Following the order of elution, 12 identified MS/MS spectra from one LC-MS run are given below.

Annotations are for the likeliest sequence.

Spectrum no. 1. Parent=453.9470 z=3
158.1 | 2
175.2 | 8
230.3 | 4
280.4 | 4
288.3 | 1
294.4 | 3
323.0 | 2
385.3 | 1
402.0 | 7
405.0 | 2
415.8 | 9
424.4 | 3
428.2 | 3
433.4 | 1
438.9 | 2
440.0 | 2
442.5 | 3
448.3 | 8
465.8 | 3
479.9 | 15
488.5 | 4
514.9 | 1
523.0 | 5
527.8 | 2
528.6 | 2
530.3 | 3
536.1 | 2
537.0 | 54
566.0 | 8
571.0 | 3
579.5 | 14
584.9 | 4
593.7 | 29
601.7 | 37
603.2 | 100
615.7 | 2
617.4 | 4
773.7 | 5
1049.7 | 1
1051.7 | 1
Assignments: 175.2 y1, 294.4 b1++, 323.0 b2++, 415.8 b3++, 448.3 prec-H2O+++, 479.9 b4++, 530.3 y4, 537.0 b5++, 593.7 b6++
Proposed sequence: [+229.1629]-K[+229.1629]GWQNIR
Conf.: 99%

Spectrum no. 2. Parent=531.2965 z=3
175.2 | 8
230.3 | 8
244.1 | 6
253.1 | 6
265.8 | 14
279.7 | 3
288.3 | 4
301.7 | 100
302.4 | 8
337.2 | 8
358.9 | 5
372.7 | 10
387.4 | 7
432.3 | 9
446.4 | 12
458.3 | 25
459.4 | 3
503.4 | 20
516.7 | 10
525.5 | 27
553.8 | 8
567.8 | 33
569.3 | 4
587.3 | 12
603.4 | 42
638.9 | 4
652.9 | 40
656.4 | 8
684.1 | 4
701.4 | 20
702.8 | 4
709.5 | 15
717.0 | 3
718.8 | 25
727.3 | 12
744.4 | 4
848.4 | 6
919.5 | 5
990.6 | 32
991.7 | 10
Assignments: 175.2 y1, 244.1 b2++, 288.3 y2, 301.7 b3++, 337.2 b4++, 372.7 b5++, 387.4 y3, 446.4 b6++, 458.3 y4, 503.4 b7++, 525.5 prec-H2O+++, 567.8 b8++, 569.3 y5-H2O, 587.3 y5, 603.4 b9++, 652.9 b10++, 656.4 b4-NH3, 701.4 y6, 709.5 b11++, 727.3 b5-NH3, 744.4 b5, 848.4 y7, 919.5 y8, 990.6 y9, 991.7 y9 13C
Proposed sequence: [+229.1629]-RTDAAFNEAVLR
Conf.: 99%

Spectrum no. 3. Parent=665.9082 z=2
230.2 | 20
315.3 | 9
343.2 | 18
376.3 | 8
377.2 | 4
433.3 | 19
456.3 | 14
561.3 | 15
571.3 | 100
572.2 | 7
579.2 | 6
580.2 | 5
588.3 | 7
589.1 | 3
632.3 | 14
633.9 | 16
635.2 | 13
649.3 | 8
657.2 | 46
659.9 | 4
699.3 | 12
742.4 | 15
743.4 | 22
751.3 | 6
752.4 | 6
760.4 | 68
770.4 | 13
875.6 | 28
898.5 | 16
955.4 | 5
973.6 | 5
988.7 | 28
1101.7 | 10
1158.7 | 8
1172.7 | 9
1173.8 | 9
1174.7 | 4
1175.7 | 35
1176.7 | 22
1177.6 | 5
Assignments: 315.3 a1, 343.2 b1, 376.3 y1, 433.3 y2, 456.3 b2, 561.3 y3, 571.3 b3, 572.2 b3 13C, 632.3 y4, 657.2 prec-H2O++, 699.3 b4, 742.4 a5 or y5-H2O, 743.4 y5-NH3, 760.4 y5, 770.4 b5, 875.6 y6, 898.5 b6, 988.7 y7
Proposed sequence: [+229.1629]-LLDQAQGK[+229.1629]
Conf.: 99%

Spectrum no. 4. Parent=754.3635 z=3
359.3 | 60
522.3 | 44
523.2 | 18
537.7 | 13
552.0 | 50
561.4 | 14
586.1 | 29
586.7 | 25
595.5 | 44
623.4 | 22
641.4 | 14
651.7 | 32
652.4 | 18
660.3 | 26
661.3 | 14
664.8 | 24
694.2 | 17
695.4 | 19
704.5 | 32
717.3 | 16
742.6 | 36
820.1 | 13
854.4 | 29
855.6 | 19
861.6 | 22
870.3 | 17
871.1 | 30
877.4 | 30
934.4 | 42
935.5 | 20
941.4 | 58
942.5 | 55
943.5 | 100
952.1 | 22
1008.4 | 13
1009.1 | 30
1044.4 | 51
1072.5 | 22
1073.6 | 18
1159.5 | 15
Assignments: 359.3 y3, 522.3 y4, 523.2 y4 13C, 552.0 b9++, 561.4 b3, 595.5 b10++, 623.4 y5, 651.7 b11-H2O++, 660.3 b4, 661.3 b4 13C, 664.8 y12++, 694.2 y6, 695.4 b12-H2O++, 704.5 b12++, 717.3 b5, 820.1 b14++, 854.4 y7, 855.6 y7 13C, 861.6 b15-H2O++, 870.3 b15++, 877.4 b6, 934.4 b7, 935.5 b7 13C, 941.4 y8, 952.1 b16++, 1008.4 b17++, 1044.4 b18++, 1072.5 y9, 1073.6 y9 13C, 1159.5 y10
Proposed sequence: [+229.1629]-IAM[+15.9949]VGC[+57.0215]GPASMSC[+57.0215]ATYLAR
Conf.: 99%

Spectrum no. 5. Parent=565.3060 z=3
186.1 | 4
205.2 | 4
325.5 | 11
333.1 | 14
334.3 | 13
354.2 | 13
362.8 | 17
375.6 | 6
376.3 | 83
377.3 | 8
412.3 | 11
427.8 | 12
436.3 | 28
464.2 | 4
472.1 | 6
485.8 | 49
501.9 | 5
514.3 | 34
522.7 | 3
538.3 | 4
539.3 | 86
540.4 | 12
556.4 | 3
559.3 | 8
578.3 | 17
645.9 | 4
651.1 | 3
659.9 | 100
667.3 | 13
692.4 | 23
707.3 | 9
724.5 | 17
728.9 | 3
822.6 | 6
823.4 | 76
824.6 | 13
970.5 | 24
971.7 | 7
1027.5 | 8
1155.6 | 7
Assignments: 362.8 y4++, 376.3 y1, 377.3 y1 13C, 412.3 b5++, 436.3 y5++, 485.8 b6++, 501.9 y6++, 514.3 b7++, 539.3 y2, 540.4 y2 13C, 559.3 prec-H2O+++, 578.3 b8++, 659.9 b9++, 667.3 y3, 692.4 b4, 707.3 y4-NH3, 724.5 y4, 823.4 b5, 970.5 b6, 1027.5 b7, 1155.6 b8
Proposed sequence: [+229.1629]-EIGYMFGQYK[+229.1629]
Conf.: 99%

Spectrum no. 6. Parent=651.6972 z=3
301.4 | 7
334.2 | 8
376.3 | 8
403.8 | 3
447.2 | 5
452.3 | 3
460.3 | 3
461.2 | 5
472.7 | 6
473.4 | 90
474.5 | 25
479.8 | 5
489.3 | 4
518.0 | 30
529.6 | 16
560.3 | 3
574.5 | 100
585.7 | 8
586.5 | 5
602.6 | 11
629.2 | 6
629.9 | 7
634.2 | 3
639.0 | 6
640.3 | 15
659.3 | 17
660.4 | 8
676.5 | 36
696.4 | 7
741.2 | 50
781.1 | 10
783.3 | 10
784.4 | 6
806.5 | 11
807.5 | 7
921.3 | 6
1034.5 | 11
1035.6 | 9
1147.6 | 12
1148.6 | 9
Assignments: 376.3 y1, 403.8 y5++, 452.3 b7-H2O++, 460.3 y6++, 461.2 b7++, 473.4 y2, 474.5 y2 13C, 518.0 b8++, 574.5 b9++, 602.6 y3, 639.0 b10-H2O++, 659.3 y4, 660.4 y4 13C, 676.5 b11++, 741.2 b12++, 806.5 y5, 807.5 y5 13C, 921.3 b7, 1034.5 b8, 1035.6 b8 13C, 1147.6 b9, 1148.6 b9 13C
Proposed sequence: [+229.1629]-APGSDTYIIFGEPK[+229.1629]
Conf.: 99%

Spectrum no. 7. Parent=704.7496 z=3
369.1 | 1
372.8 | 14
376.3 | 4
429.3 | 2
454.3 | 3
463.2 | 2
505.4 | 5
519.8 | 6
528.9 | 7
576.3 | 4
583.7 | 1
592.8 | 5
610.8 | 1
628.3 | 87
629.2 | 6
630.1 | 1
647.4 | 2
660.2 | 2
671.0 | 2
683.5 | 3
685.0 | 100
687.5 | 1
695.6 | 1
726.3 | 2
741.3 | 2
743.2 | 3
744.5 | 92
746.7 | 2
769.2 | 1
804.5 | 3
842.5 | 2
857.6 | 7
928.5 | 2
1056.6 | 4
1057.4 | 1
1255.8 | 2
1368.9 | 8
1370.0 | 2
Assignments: 372.8 y5++, 376.3 y1, 505.4 y2, 592.8 b9++, 628.3 b4 or b10++, 647.4 y4, 685.0 b11++, 741.3 b5, 743.2 y12++, 744.5 y5, 804.5 b14++, 842.5 b6, 857.6 y6, 928.5 y7, 1368.9 b11, 1370.0 b11 13C
Proposed sequence: [+229.1629]-TPEALTTLQAIPAAEK[+229.1629]
Conf.: 99%

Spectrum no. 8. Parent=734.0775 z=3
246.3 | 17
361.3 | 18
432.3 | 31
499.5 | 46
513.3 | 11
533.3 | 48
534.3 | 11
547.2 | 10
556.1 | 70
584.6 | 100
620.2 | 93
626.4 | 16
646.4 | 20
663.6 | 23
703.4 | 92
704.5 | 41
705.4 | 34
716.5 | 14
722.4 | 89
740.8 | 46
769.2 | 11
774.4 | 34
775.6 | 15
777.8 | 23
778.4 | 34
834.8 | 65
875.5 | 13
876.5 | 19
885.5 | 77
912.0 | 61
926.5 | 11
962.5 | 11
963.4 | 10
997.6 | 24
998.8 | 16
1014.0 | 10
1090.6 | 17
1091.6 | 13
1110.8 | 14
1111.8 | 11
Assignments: 246.3 y2, 361.3 y3, 432.3 y4, 499.5 b7++, 513.3 b3, 533.3 y5, 534.3 y5 13C, 556.1 b8++, 620.2 b10++, 626.4 b4, 646.4 y6, 663.6 b11++, 703.4 y7, 704.5 y7 13C, 769.2 b14-H2O++, 774.4 y8, 777.8 b14++, 834.8 b15++, 875.5 y9, 962.5 y10, 997.6 b7, 998.8 b7 13C, 1014.0 b19++, 1090.6 y12, 1091.6 y12 13C, 1110.8 b8, 1111.8 b8 13C
Proposed sequence: [+229.1629]-VLALDQQIGASTAGLTADAR
Conf.: 99%

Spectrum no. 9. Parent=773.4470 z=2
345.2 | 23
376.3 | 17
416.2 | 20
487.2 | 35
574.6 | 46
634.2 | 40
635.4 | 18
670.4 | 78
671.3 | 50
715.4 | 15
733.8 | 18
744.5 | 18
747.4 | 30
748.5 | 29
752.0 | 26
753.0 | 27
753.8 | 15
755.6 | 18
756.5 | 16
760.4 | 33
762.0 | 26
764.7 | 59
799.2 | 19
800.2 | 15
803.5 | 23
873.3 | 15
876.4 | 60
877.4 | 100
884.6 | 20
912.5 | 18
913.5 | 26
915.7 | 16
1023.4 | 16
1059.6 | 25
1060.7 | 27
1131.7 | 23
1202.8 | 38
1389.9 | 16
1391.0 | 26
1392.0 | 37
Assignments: 345.2 b1, 416.2 b2, 487.2 b3, 634.2 b4, 635.4 b4 13C, 670.4 y6, 747.4 b5, 764.7 prec-H2O++, 876.4 b6, 912.5 y8, 1059.6 y9
Proposed sequence: [+229.1629]-DAAFLEPLTLAR
Conf.: 99%

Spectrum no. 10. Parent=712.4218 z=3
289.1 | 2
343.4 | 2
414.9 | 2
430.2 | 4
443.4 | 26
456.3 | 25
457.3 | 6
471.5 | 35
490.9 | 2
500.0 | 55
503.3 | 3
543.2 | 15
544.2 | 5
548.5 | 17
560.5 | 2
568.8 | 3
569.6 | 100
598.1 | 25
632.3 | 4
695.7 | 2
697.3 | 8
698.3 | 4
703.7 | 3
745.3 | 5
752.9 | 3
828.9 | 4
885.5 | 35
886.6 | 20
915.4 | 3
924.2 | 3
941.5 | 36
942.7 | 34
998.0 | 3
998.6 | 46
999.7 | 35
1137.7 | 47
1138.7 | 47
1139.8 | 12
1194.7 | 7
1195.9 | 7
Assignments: 289.1 y2, 343.4 b1, 443.4 b7++, 456.3 b2, 457.3 b2 13C, 471.5 y8++, 503.3 y4, 548.5 b9++, 569.6 y10++, 598.1 b10++, 632.3 y5, 697.3 b5, 698.3 b5 13C, 745.3 y6, 885.5 b7, 886.6 b7 13C, 924.2 b16++, 941.5 y8, 998.6 b8, 999.7 b8 13C, 1137.7 y10, 1194.7 b10, 1195.9 b10 13C
Proposed sequence: [+229.1629]-LIPSGMGLPVPVIETINR
Conf.: 99%

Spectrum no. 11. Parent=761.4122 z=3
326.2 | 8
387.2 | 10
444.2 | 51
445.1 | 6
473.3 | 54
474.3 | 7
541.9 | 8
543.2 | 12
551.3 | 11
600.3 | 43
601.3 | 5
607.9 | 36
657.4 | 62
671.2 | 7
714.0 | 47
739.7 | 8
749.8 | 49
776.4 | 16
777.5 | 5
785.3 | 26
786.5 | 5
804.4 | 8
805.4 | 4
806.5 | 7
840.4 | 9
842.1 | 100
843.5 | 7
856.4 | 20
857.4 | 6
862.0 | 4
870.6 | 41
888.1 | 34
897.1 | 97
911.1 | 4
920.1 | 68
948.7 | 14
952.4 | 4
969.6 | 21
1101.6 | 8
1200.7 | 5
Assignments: 387.2 y3, 444.2 y4, 445.1 y4 13C, 543.2 y5, 551.3 b8++, 600.3 y6, 601.3 y6 13C, 607.9 b9++, 657.4 b10++, 671.2 y7, 714.0 b11++, 749.8 b12++, 776.4 b5, 777.5 b5 13C, 785.3 y8, 786.5 y8 13C, 806.5 b13++, 842.1 b14++, 856.4 y9, 857.4 y9 13C, 870.6 b15++, 911.1 b16-H2O++, 920.1 b16++, 948.7 b17++, 952.4 y10-NH3, 969.6 y10 or b7-NH3, 1101.6 b8
Proposed sequence: [+229.1629]-VNAMMPIDLVIANAGVGPDR
Conf.: 99%

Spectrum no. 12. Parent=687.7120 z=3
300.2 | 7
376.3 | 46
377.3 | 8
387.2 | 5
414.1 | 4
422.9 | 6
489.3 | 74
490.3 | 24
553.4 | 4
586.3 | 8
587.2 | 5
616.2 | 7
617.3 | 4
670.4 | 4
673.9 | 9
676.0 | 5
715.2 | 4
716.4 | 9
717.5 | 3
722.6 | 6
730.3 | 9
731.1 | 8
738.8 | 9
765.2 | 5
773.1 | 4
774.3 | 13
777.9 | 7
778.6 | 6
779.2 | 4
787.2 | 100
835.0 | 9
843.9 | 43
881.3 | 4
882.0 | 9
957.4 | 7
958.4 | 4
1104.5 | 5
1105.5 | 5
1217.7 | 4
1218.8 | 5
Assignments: 300.2 b3, 376.3 y1, 377.3 y1 13C, 387.2 b4, 422.9 y5++, 489.3 y2, 490.3 y2 13C, 586.3 b6, 715.2 b7, 716.4 y4, 717.5 y4 13C, 730.3 b13++, 738.8 y10++, 774.3 y11++, 777.9 b14-H2O++, 787.2 b14++, 843.9 b15++, 882.0 y13++, 957.4 b9, 958.4 b9 13C, 1104.5 b10, 1217.7 b11
Proposed sequence: [+42.0106]-SGLSQAENQFIQNLLK[+229.1629]
Conf.: 99%

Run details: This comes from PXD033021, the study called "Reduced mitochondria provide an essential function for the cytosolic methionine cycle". Sample from Paratrimastix pyriformis. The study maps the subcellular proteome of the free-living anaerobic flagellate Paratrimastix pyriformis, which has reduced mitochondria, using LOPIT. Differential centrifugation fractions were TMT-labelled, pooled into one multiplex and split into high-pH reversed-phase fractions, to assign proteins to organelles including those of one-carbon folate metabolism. Sample details: material: cells; tmt channels: differential centrifugation subcellular fractions (LOPIT). Protein digestion was performed with trypsin. Spectra were recorded on Orbitrap Fusion using CID fragmentation. Fragment m/z values are accurate only to about 0.5.